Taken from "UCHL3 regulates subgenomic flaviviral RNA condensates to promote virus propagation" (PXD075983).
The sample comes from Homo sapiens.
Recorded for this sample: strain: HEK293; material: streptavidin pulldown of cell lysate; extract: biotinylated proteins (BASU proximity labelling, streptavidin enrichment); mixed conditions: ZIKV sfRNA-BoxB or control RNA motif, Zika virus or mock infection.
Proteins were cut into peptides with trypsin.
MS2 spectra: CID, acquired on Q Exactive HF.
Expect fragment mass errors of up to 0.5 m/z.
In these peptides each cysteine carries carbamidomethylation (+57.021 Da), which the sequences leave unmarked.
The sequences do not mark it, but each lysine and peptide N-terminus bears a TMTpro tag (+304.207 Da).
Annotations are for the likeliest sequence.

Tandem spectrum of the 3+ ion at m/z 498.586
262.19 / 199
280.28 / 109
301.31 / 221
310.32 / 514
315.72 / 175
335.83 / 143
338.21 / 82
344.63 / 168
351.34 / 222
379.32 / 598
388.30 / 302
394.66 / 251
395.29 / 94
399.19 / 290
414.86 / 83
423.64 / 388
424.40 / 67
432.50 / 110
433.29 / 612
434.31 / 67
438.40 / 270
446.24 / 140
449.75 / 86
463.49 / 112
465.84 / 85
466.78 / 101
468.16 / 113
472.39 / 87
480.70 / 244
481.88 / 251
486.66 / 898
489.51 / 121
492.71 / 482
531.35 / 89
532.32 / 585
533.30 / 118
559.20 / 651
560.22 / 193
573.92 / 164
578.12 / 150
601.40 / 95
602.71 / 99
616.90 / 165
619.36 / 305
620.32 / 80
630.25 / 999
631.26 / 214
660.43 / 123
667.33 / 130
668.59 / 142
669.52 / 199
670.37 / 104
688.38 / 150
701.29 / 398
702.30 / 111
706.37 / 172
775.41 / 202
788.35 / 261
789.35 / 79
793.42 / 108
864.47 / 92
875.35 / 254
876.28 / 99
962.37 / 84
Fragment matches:
630.25: y5
559.20: y4
433.29: b1
532.32: b2
310.32: b3 2+
492.71: parent-H2O 3+
701.29: y6
423.64: b6-H2O 2+
619.36: b3
388.30: b5-H2O 2+
399.19: y3
438.40: y8 2+
788.35: y7
875.35: y8
481.88: y9 2+
394.66: y7 2+
351.34: y6 2+
631.26: y5 13C
775.41: b5-H2O
262.19: y2
560.22: y4 13C
315.72: y5 2+
706.37: b4
616.90: b9 2+
688.38: b4-H2O
660.43: b10 2+
533.30: b2 13C
468.16: b7 2+
702.30: y6 13C
280.28: y4 2+
793.42: b5
876.28: y8 13C
864.47: b6
531.35: y10 2+
962.37: y9
620.32: b3 13C
789.35: y7 13C
434.31: b1 13C
Putative peptide: QVSSSAACHSR [confident]
Modified residues: only the fixed ones | Matched intensity: 68% | Organism: Homo sapiens | Observed mass: 1492.736 Da